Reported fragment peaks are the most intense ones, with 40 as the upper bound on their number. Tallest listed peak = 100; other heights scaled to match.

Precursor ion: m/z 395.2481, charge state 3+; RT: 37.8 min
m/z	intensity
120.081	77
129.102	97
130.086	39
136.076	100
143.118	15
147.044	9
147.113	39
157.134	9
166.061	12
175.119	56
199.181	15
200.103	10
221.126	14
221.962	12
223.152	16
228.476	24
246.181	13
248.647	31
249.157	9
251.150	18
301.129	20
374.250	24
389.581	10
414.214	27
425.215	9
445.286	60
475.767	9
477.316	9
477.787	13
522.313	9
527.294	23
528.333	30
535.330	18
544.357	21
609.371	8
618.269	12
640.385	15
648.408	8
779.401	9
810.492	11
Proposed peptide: YHLLLVAAKR
Reliability: secure, 99%
Elemental formula: C56H94N16O12
Error: -1.0 ppm
Bonds covered: 7 of 9
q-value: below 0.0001
Measured neutral mass: 1182.722 Da
Annotation: {"immonium Y": 136.076, "y1": 175.119, "y4++": 223.152, "b2": 301.129, "y3": 374.250, "b3": 414.214, "y4": 445.286, "int(HLLL)": 477.316, "b4": 527.294, "y5": 544.357, "b5": 640.385, "b7": 810.492}

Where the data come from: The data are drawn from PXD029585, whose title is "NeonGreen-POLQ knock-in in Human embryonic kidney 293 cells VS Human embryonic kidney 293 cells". The sample is from Homo sapiens. Sample conditions: strain: HEK-293T; material: nuclear extract; extract: mNeonGreen-Trap immunoprecipitation. Enzyme: trypsin. These are HCD spectra acquired on Orbitrap Exploris 480.